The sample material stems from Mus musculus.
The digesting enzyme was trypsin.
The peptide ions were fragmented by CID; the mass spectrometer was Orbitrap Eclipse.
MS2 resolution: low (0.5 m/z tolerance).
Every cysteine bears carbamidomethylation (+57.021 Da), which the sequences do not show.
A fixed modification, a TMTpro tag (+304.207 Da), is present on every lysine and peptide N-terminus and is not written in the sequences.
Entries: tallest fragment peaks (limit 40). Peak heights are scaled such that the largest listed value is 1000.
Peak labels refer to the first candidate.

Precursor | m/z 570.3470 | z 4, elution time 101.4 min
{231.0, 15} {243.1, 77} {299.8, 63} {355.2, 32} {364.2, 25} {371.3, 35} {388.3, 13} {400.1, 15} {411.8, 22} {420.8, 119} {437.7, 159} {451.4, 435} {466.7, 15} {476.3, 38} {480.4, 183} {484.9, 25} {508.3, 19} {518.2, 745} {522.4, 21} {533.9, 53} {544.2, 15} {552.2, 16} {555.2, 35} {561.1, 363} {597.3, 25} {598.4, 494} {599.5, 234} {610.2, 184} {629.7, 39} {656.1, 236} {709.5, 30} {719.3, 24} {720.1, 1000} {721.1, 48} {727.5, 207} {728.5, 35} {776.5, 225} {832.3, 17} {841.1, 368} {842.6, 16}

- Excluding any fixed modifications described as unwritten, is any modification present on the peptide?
  Modifications to report: none.

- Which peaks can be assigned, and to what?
  451.4 [y1+], 598.4 [y2+], 299.8 [y2++], 727.5 [y3+], 364.2 [y3++], 420.8 [y4++], 484.9 [y5++], 533.9 [b4++], 656.1 [b6++], 720.1 [b7++], 776.5 [b8++], 841.1 [b9++], 728.5 [y3+ M+1]

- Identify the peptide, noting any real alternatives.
  KTIDMLQIEFK (confidence 0.99)